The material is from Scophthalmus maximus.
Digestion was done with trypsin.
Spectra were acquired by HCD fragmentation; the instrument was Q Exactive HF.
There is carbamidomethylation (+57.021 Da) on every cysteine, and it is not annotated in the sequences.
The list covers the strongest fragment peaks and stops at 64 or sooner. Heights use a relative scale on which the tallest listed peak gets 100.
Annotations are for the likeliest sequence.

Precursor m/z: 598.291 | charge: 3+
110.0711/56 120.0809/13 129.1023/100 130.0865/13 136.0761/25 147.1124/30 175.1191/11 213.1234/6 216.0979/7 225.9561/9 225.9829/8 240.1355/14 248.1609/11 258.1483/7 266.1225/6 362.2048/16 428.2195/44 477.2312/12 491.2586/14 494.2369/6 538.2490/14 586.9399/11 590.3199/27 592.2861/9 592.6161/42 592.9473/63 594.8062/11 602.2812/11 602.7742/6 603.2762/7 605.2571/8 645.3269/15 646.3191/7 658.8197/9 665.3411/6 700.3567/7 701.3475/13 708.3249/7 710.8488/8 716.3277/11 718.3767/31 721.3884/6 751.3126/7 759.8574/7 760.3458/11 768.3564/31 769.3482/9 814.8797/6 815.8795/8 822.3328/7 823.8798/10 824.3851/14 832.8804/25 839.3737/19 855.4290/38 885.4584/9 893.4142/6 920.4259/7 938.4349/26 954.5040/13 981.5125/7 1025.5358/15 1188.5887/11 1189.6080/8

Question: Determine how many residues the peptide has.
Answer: 15 residues long.

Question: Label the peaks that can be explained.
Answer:
147.1124 → y1
248.1609 → y2
362.2048 → y3
477.2312 → y4
590.3199 → y5
718.3767 → y6
855.4290 → y7
428.2195 → y7++
954.5040 → y8
1025.5358 → y9
1188.5887 → y10
594.8062 → y10++
645.3269 → y11++
710.8488 → y12++
768.3564 → y13++
832.8804 → y14++
258.1483 → b2
605.2571 → b5
839.3737 → b7
938.4349 → b8
538.2490 → b9++
602.2812 → b10++
658.8197 → b11++
716.3277 → b12++
823.8798 → b14++
129.1023 → y1-H2O
130.0865 → y1-NH3
700.3567 → y6-H2O
701.3475 → y6-NH3
759.8574 → y13-NH3++
824.3851 → y14-NH3++
240.1355 → b2-H2O
822.3328 → b7-NH3
920.4259 → b8-H2O
814.8797 → b14-H2O++
592.2861 → p-H2O+++
592.6161 → p-NH3+++
216.0979 → internal NT
494.2369 → internal HQLD
110.0711 → immonium H
136.0761 → immonium Y
592.9473 → p-NH3+++ iso1

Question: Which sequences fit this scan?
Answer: KEDMTYAVHQLDNTK
Match probability: 99%
Also possible: n/a